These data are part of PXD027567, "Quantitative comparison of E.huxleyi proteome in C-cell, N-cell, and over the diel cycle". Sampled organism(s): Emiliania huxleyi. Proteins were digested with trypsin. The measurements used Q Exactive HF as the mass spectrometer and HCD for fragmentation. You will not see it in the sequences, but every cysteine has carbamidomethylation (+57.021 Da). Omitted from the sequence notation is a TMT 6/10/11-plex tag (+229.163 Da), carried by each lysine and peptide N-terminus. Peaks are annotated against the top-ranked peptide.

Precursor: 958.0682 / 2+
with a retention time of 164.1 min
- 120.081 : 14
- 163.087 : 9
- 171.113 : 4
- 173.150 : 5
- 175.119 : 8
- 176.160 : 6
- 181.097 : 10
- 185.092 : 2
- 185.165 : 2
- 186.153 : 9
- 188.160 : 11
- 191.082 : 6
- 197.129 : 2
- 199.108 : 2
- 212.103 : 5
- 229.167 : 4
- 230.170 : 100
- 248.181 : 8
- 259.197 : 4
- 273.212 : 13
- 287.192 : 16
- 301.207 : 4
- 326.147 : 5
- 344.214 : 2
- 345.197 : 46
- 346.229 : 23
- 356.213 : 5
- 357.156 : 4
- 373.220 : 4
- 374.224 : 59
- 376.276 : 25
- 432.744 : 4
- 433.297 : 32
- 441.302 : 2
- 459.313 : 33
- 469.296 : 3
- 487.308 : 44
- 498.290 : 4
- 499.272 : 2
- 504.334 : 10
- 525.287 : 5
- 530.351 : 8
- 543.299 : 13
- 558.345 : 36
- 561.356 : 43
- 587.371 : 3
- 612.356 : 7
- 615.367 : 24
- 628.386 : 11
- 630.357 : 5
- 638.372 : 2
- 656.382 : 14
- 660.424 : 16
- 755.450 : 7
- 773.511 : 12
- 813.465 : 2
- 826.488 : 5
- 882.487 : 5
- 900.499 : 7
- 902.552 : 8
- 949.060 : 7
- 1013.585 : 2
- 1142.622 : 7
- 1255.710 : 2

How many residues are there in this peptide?
Residues: 16.

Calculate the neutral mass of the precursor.
With 1.00728 as the proton mass, (m/z − 1.00728) × 2 = 1914.122 Da.

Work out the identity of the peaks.
376.276,y1
433.297,y2
504.334,y3
561.356,y4
660.424,y5
773.511,y6
902.552,y7
287.192,b1
374.224,b2
487.308,b3
558.345,b4
615.367,b5
813.465,b7
900.499,b8
1013.585,b9
1142.622,b10
1255.710,b11
356.213,b2-H2O
469.296,b3-H2O
882.487,b8-H2O
259.197,a1
346.229,a2
459.313,a3
530.351,a4
587.371,a5
949.060,precursor-H2O^2+
171.113,int(PT-CO)
181.097,int(PT-H2O)
199.108,int(PT)
230.170,intact tag

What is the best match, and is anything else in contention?
GSLAGPTSIELVGAGK
Confidence: 0.99